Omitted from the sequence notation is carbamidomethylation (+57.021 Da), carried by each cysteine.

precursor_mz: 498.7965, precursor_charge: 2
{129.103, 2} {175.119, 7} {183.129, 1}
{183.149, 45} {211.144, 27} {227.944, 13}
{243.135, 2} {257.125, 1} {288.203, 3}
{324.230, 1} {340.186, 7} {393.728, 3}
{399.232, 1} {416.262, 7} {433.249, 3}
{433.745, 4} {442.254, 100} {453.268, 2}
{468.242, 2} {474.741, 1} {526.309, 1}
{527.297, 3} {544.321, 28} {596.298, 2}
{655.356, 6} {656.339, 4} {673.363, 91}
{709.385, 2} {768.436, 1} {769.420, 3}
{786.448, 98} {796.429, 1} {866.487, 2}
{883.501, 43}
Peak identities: y1 at 175.119 | a2 at 183.149 | b2 at 211.144 | int(LE) at 243.135 | int(QQ) at 257.125 | y2 at 288.203 | b3 at 324.230 | int(PLE) at 340.186 | y6++ at 393.728 | y3-NH3 at 399.232 | y3 at 416.262 | y7-H2O++ at 433.249 | y7-NH3++ at 433.745 | y7++ at 442.254 | b4 at 453.268 | int(PLEQ) at 468.242 | y4-H2O at 526.309 | y4-NH3 at 527.297 | y4 at 544.321 | y5-H2O at 655.356 | y5-NH3 at 656.339 | y5 at 673.363 | b6 at 709.385 | y6-H2O at 768.436 | y6-NH3 at 769.420 | y6 at 786.448 | y7 at 883.501
Proposed sequence: LPLEQQIR (prob. 99%)
PTMs: none
Calculated monoisotopic mass: 995.5764 Da
Precursor mass error: +2.1 ppm
Cleavages seen: 7 of 7
Protein match: Ketohexokinase isoform X1 (Khk, A0AAX6SLF3)
Position in protein: 205-212
Organism: Heterocephalus glaber
Precursor neutral mass: 995.578 Da
Order not fixed by the main ion series: none

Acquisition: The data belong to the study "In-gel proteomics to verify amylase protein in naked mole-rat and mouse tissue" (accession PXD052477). The study's record names Mus musculus and Heterocephalus glaber. The sample: extract: in-gel tryptic digest. Proteolytic enzyme: trypsin. How were the spectra acquired? On Orbitrap Exploris 480, using HCD.